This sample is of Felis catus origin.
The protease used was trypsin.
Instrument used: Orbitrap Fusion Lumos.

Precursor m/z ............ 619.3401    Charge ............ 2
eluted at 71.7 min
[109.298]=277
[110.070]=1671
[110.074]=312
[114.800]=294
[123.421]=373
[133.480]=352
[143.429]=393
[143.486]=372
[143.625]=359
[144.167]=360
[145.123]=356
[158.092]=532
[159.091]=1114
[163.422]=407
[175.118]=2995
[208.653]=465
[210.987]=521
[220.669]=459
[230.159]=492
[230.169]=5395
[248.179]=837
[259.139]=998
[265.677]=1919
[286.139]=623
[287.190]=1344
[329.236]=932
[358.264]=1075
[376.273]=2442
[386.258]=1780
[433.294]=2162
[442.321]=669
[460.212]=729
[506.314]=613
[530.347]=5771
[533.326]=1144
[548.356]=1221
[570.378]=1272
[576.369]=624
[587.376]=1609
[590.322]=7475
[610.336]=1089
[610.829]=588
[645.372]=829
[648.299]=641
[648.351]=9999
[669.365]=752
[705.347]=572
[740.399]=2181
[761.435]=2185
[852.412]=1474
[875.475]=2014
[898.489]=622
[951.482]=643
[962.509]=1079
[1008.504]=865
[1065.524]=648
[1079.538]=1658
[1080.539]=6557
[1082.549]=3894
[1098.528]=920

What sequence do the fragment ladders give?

The precursor ion (m/z 619.3401, charge 2+) has a neutral mass of 1236.666 Da.

Take water plus a proton (19.018) as the start and read the y series from the C-terminus:
y1 175.118: +156.100 = R
y(n) 590.322: +415.204 = unidentified residues
y(n) 705.347: +115.025 = D
y(n) 852.412: +147.065 = F
y(n) 951.482: +99.070 = V
Difference between MH+ and the last y ion: 286.19 = G with the terminal +229.16

b series, read from the N-terminus, beginning at a proton (1.007):
b1 287.190: +286.183 = G with the terminal +229.16
b2 386.258: +99.068 = V
b3 533.326: +147.068 = F
b4 648.351: +115.025 = D
b5 761.435: +113.084 = L/I
b6 875.475: +114.040 = N
b7 962.509: +87.034 = S
From: last b ion; to: whole peptide (MH+ - H2O); difference: 257.15 = a gap that fits R + T (order open)

Joining the ladders at b 962.509 and y 175.118: 101.05 = T

The sequence assigned to this spectrum is [TMT6plex]-GVFDLNSTR, and its computed mass is 1236.667 Da. The masses do not tell L from I, so that choice is not read from the ladders.

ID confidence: almost certain, 99%
What each peak is:
175.118	y1 +R
590.322	y5
705.347	y6 +D
852.412	y7 +F
951.482	y8 +V
287.190	b1 +[TMT6plex]-G
386.258	b2 +V
533.326	b3 +F
648.351	b4 +D
761.435	b5 +L
875.475	b6 +N
962.509	b7 +S
158.092	y1-NH3
259.139	y2-NH3
460.212	y4-NH3
358.264	a2
610.336	precursor-H2O^2
610.829	precursor-NH3^2
230.169	whole tag